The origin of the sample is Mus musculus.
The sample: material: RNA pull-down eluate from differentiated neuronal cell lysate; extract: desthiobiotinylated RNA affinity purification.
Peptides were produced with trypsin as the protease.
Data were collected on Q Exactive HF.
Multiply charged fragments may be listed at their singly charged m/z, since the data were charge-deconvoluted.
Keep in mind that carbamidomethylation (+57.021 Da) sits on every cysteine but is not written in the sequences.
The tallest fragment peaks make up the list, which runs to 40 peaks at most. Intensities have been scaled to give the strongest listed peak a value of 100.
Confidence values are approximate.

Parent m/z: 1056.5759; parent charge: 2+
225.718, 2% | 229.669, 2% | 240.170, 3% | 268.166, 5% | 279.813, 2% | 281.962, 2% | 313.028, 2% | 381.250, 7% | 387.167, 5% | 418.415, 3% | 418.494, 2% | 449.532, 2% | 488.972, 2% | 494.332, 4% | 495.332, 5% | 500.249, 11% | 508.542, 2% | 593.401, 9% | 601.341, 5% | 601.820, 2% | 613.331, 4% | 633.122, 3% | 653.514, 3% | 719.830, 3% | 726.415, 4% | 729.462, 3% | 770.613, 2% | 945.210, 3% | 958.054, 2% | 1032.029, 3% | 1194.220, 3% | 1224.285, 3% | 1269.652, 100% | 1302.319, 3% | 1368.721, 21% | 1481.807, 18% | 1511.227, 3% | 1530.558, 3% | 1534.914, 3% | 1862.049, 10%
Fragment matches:
601.341 → y5
1269.652 → y11
1368.721 → y12 +V
1481.807 → y13 +I
1862.049 → y17
387.167 → b4-H2O
500.249 → b5-H2O
613.331 → b6-H2O
726.415 → b7-H2O
268.166 → int(PGL)
381.250 → int(PGLL)
494.332 → int(PGLLI)
593.401 → int(PGLLIV)
Peptide call: SYPGLLIVPQSIQDNALQR (prob. 0.90)
Modifications: none; Chemical formula: C94H154N26O29; Calculated mass: 2111.1375 Da; Error: -0.1 ppm; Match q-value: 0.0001; From protein: Myotubularin-related protein 5 (Sbf1, Q6ZPE2); Location: 1164-1182; Species: Mus musculus; Neutral mass: 2111.137 Da